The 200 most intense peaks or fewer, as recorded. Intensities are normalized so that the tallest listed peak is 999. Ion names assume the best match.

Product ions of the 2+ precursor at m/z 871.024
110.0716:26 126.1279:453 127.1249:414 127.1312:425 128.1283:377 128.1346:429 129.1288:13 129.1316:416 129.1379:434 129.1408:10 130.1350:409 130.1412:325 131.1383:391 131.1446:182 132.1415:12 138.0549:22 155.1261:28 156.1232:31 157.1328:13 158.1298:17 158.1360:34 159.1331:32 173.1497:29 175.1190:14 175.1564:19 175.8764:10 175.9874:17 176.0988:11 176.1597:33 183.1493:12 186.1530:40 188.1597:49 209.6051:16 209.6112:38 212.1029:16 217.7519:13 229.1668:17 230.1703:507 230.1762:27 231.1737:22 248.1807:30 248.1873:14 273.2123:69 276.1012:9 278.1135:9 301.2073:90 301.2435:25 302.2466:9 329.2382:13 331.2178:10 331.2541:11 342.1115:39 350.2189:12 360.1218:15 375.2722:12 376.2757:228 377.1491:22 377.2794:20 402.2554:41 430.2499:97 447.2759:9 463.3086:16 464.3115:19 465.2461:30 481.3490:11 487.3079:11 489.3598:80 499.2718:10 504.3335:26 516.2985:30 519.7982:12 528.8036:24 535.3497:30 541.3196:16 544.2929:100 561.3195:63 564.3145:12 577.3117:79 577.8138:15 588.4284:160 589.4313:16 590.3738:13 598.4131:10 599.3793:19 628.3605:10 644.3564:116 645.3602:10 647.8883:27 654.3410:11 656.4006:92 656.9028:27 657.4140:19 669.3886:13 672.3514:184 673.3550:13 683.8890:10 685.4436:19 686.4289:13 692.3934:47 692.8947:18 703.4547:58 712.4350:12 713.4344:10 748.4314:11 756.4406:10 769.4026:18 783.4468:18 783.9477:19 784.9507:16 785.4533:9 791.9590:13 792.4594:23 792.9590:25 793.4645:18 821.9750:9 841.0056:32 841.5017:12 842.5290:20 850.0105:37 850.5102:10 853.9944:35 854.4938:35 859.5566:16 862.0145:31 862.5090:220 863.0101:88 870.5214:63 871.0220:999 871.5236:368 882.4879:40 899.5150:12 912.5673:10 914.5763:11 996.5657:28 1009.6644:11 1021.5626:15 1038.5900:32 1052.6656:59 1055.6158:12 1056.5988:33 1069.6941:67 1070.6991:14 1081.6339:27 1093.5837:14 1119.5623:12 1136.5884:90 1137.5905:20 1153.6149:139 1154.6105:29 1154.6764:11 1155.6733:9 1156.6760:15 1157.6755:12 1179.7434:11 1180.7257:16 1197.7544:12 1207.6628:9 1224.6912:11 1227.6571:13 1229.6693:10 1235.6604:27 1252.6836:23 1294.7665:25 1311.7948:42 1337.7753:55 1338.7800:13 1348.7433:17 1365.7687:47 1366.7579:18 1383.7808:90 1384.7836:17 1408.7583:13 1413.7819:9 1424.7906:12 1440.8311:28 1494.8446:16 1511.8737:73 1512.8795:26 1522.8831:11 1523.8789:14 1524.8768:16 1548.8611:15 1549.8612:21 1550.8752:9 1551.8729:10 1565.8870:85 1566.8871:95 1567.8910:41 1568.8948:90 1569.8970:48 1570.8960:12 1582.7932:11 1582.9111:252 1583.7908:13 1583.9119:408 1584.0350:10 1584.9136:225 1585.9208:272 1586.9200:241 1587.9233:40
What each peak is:
mz,ion
126.13,reporter
127.12,reporter
127.13,reporter
128.13,reporter
128.13,reporter
129.13,reporter
129.13,reporter
129.14,reporter
129.14,reporter
130.14,reporter
130.14,reporter
131.14,reporter
131.14,reporter
132.14,reporter iso1
230.17,tag ion
231.17,tag ion iso1
273.21,a1
301.21,b1
376.28,y1
377.28,y1 iso1
402.26,a2
430.25,b2
489.36,y2
516.30,a3
519.80,b7++
535.35,y7++
544.29,b3
577.31,b8++
577.81,b8++ iso1
588.43,y3
589.43,y3 iso1
590.37,y8-H2O++
599.38,y8++
644.36,a4
645.36,a4 iso1
647.89,y9-NH3++
654.34,b4-H2O
656.40,y9++
656.90,y9++ iso1
672.35,b4
673.36,b4 iso1
685.44,y4-H2O
686.43,y4-NH3
703.45,y4
769.40,b5
842.53,y5-NH3
854.49,a6
859.56,y5
862.01,parent-H2O++
862.51,parent-NH3++
863.01,parent-NH3++ iso1
871.02,parent++
871.52,parent++ iso1
882.49,b6
1021.56,b7-NH3
1038.59,b7
1052.67,y7-NH3
1069.69,y7
1070.70,y7 iso1
1136.59,b8-NH3
1137.59,b8-NH3 iso1
1153.61,b8
1154.61,b8 iso1
1179.74,y8-H2O
1180.73,y8-NH3
1197.75,y8
1224.69,a9
1235.66,b9-NH3
1252.68,b9
1294.77,y9-NH3
1311.79,y9
1337.78,a10
1338.78,a10 iso1
1348.74,b10-NH3
1365.77,b10
1440.83,y10
Assignment: [TMT6plex]-AENQPIRDVLK[TMT6plex] (99%)
Molecular formula: C71[13C]8H135N19[15N]2O22; Intensity explained: 69%; Bonds covered: 10 of 10; Organism: Homo sapiens; Order not fixed by the main ion series: none

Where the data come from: Source species: Homo sapiens. Conditions of this sample: run type: fraction series; material: cells; fraction: 4. The enzyme used for digestion was trypsin. Tandem mass spectra were obtained on Q Exactive HF by means of HCD fragmentation.